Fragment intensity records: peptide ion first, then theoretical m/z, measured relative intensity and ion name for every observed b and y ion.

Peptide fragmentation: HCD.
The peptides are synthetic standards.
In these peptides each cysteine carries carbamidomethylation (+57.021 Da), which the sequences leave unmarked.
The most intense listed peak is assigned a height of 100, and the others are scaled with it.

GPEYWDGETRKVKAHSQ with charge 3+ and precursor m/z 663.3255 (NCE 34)
147.076 [13] = y1; 155.081 [100] = b2; 234.108 [19] = y2; 284.124 [84] = b3; 371.167 [33] = y3
442.204 [18] = y4; 447.187 [8] = b4; 477.286 [1] = y8++; 527.809 [19] = y9++; 570.299 [13] = y5
592.331 [2] = y10++; 620.841 [67] = y11++; 633.267 [3] = b5; 669.368 [12] = y6; 678.355 [50] = y12++
709.839 [1] = b12++; 771.395 [84] = y13++; 797.463 [4] = y7; 852.926 [65] = y14++; 877.934 [2] = b15++
917.448 [36] = y15++; 953.564 [2] = y8; 1054.612 [3] = y9; 1240.676 [4] = y11; 1355.703 [5] = y12
1541.782 [2] = y13

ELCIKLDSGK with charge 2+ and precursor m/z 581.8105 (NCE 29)
147.113 [21] = y1; 204.134 [15] = y2; 243.134 [21] = b2; 291.166 [92] = y3; 403.165 [35] = b3
406.193 [21] = y4; 460.747 [100] = y8++; 516.249 [6] = b4; 517.289 [41] = y9++; 519.277 [45] = y5
647.372 [76] = y6; 757.428 [6] = b6; 760.456 [53] = y7; 872.455 [30] = b7; 920.487 [86] = y8
959.487 [2] = b8; 1016.508 [6] = b9; 1033.571 [3] = y9

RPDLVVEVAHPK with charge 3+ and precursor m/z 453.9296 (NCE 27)
147.113 [2] = y1; 244.166 [19] = y2; 254.161 [2] = b2; 276.169 [4] = y5++; 291.174 [3] = b5++
340.708 [3] = b6++; 369.188 [14] = b3; 381.224 [6] = y3; 390.224 [11] = y7++; 405.229 [4] = b7++
452.262 [20] = y4; 482.272 [68] = b4; 551.330 [37] = y5; 558.812 [2] = b10++; 581.341 [100] = b5
680.373 [66] = y6; 779.441 [28] = y7; 809.452 [16] = b7; 979.557 [3] = b9

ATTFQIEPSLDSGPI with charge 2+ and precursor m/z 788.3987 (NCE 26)
132.102 [2] = y1; 229.155 [70] = y2; 286.176 [15] = y3; 373.208 [6] = y4; 421.208 [3] = b4
488.235 [8] = y5; 549.267 [12] = b5; 601.319 [3] = y6; 662.351 [18] = b6; 785.404 [100] = y8
791.393 [28] = b7; 914.447 [25] = y9; 1027.531 [4] = y10; 1088.562 [4] = b10; 1203.589 [3] = b11
1290.621 [3] = b12; 1347.643 [9] = b13